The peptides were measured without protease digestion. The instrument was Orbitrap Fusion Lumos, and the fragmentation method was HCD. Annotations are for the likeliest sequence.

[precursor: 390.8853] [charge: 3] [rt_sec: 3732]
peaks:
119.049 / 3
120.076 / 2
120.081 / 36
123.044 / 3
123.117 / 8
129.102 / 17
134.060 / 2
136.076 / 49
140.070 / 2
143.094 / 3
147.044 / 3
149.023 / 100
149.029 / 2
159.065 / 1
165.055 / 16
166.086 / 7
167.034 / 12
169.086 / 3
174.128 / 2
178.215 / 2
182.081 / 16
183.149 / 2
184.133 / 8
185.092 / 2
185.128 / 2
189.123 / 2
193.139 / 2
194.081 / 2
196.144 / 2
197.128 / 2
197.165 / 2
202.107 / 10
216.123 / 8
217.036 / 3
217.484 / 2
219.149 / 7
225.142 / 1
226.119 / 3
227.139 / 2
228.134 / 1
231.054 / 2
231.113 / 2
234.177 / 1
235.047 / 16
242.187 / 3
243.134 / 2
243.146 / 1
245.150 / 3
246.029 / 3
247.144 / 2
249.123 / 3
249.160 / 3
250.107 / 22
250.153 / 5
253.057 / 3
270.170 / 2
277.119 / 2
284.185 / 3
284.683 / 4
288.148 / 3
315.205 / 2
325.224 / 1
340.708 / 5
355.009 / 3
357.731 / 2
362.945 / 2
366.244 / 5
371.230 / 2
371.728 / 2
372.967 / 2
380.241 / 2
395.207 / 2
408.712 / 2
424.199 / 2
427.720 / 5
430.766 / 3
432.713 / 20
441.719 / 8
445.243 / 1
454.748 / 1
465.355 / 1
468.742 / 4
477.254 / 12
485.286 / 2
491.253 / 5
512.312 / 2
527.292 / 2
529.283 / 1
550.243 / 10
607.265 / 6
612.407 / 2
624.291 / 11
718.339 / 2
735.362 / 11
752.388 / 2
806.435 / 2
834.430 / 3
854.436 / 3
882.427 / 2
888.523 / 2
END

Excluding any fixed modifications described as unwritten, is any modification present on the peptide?
No.

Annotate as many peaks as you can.
y1 +Y at 182.081; b2 +KI at 242.187; b5 +KLE at 612.407; b6²⁺ +F at 380.241; b7 +E at 888.523; b4-H2O at 465.355; b6-NH3²⁺ at 371.728; imm F at 120.081; imm Y at 136.076

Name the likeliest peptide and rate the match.
KIKLEFETY
Match probability: 98%
Competing matches: none in contention

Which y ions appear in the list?
y1.

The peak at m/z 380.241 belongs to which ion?
m/z 380.241 = b6²⁺; the first 6 residues (KIKLEF), charge 2+.

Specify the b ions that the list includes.
b2, b5, b6 and b7.

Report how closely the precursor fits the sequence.
Calculated m/z 390.8850 implies an error of +0.7 ppm.